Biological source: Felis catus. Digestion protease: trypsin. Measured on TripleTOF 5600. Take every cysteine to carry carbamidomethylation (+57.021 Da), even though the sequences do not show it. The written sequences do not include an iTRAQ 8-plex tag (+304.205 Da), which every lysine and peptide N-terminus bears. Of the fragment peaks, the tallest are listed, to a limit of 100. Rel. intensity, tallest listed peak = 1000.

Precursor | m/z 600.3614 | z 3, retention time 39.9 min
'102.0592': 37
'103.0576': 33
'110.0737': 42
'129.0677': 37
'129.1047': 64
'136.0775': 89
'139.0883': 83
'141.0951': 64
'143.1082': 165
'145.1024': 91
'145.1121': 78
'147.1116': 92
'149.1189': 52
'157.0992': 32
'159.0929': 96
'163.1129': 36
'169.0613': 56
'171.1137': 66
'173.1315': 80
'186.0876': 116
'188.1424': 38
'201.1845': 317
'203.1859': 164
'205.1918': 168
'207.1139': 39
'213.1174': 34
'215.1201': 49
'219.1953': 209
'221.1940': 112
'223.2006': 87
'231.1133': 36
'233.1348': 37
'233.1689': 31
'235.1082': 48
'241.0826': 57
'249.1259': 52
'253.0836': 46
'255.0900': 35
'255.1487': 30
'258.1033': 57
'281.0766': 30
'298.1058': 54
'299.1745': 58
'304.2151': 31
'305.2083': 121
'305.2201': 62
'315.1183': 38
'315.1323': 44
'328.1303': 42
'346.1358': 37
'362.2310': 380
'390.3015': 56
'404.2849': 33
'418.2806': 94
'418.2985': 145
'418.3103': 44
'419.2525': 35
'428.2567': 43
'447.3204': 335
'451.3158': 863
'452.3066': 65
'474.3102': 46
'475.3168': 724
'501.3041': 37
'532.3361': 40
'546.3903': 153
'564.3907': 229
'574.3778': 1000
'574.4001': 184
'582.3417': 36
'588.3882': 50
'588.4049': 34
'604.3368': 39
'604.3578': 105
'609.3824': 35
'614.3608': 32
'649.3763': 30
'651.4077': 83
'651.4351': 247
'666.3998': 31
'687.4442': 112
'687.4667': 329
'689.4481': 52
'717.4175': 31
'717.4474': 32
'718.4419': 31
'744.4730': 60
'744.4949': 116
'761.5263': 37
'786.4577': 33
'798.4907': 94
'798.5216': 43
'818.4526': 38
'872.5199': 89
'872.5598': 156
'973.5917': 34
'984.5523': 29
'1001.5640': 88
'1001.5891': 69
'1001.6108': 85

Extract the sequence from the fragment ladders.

From precursor m/z 600.3614 and charge 3+, the neutral mass comes to 1798.062 Da.

Starting from water plus a proton (19.018), the y series reads from the C-terminus:
y1 451.3158: +432.2980 = K(+304.21)
y3 651.4351: +200.1193 = a mass that would fit L/I + S, or T + V
y4 798.4907: +147.0556 = F
Delta (MH+ - last y): 1000.58 = a gap, left open

b ladder as read from the N-terminus, with a proton (1.007) as the base:
b1 362.2310: +361.2237 = G with the terminal +304.21
b2 475.3168: +113.0858 = L/I
b3 574.3778: +99.0610 = V
b4 687.4667: +113.0889 = L/I
b5 744.4949: +57.0282 = G
b6 872.5598: +128.0649 = Q
b7 1001.5891: +129.0293 = E

So far the sequence reads GLVLGQEF<gap 200.1193>K, with masses in place of the unread parts. L is written for L/I.

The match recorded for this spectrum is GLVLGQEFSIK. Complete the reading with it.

200.1193 = SI (calculated 200.116)
The peptide's calculated mass is 1798.081 Da.

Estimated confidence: 0.99
Fragment assignments:
- 171.1137: int(LG)
- 186.0876: int(GQ)
- 207.1139: int(FS-CO)
- 235.1082: int(FS)
- 362.2310: b_1+
- 447.3204: a_2+
- 451.3158: y_1+
- 475.3168: b_2+
- 546.3903: a_3+
- 574.3778: b_3+
- 604.3578: y_8-H2O++
- 651.4351: y_3+
- 687.4667: b_4+
- 744.4949: b_5+
- 798.4907: y_4+
- 872.5598: b_6+
- 973.5917: a_7+
- 984.5523: b_7-NH3+
- 1001.5891: b_7+